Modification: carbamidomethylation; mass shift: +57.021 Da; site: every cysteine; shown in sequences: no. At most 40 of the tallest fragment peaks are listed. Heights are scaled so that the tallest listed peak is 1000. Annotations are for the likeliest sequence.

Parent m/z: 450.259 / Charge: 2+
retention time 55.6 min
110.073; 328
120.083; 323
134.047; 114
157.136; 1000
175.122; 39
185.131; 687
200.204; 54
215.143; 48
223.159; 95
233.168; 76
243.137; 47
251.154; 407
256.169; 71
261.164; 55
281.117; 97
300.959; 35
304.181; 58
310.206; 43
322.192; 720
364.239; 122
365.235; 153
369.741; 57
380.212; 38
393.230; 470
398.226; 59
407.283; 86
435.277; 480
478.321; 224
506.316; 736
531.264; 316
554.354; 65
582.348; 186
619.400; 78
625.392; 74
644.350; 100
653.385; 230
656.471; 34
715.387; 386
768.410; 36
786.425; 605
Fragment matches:
  134.047 y1
  281.117 y2
  531.264 y4
  644.350 y5
  715.387 y6
  786.425 y7
  185.131 b2
  256.169 b3
  506.316 b5
  619.400 b6
  310.206 b6++
  768.410 y7-H2O
  157.136 a2
  478.321 a5
  223.159 internal LH-CO
  233.168 internal LF-CO
  251.154 internal LH
  261.164 internal LF
  322.192 internal ALH
  364.239 internal LHL
  393.230 internal AALH
  398.226 internal HLF
  435.277 internal ALHL
  110.073 Imm-H
  120.083 Imm-F
Proposed peptide: IAALHLFD (99%)
Modifications: none; Monoisotopic mass: 898.4913 Da; Bonds covered: 7 of 7; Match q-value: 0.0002; Residues the ladder does not order: none

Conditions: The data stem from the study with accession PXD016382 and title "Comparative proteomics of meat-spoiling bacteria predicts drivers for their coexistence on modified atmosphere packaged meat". Sample conditions: material: bacterial cells; medium: meat simulation medium; time: exponential growth phase. The enzyme used for digestion was trypsin. Acquisition: HCD on Q Exactive HF-X.